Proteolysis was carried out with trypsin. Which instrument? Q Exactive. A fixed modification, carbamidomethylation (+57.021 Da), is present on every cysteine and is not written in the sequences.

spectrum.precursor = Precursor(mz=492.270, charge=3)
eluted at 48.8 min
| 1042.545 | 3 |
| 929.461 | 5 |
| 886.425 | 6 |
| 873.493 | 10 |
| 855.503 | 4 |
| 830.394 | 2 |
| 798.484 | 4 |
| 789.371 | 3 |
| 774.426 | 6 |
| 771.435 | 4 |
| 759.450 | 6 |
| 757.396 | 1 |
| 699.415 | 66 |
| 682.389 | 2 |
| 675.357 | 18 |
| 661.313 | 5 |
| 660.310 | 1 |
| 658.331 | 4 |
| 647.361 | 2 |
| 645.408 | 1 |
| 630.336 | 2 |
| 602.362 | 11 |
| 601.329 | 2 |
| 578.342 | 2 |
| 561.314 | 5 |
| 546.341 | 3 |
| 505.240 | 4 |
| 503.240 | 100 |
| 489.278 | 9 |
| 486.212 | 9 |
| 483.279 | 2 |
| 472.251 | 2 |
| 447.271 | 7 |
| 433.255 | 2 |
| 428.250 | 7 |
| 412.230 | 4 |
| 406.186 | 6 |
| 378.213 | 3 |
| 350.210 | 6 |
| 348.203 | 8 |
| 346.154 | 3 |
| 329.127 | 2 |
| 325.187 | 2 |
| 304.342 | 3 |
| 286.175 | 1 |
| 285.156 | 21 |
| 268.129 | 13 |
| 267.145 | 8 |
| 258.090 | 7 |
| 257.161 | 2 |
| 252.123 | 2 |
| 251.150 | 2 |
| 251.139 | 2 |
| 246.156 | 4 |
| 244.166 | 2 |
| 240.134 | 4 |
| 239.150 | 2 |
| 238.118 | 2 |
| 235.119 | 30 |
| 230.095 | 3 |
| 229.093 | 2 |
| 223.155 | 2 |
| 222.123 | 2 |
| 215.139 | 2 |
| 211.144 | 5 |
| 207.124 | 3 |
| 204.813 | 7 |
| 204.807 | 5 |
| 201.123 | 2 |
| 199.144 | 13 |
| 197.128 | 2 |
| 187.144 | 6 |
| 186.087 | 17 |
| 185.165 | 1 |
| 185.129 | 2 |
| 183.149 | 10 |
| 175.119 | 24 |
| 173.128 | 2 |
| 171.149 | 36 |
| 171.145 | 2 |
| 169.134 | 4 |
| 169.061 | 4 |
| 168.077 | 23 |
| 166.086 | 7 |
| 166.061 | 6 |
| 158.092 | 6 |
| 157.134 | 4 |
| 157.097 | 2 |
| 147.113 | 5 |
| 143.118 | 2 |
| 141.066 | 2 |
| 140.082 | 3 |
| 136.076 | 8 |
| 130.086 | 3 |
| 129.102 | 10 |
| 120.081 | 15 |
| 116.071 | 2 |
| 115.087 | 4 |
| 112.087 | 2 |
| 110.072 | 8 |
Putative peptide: VVPHLVNNVPCAR (firm, 99%)
Mods: only the fixed ones | Matched intensity: 39% | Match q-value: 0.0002
Fragment annotation: imm H = 110.072; imm R-NH3 = 112.087; y1-NH3 = 158.092; a2 = 171.149; y1 = 175.119; b2 = 199.144; y2 = 246.156; y4++ = 252.123; internal PCA = 329.127; internal PHL = 348.203; y3 = 406.186; b4 = 433.255; internal VPHL = 447.271; y4-NH3 = 486.212; y4 = 503.240; b5 = 546.341; internal PHLVN = 561.314; b6 = 645.408; internal PHLVNN = 675.357; b7 = 759.450; y7 = 830.394; b8 = 873.493; y8 = 929.461; y9 = 1042.545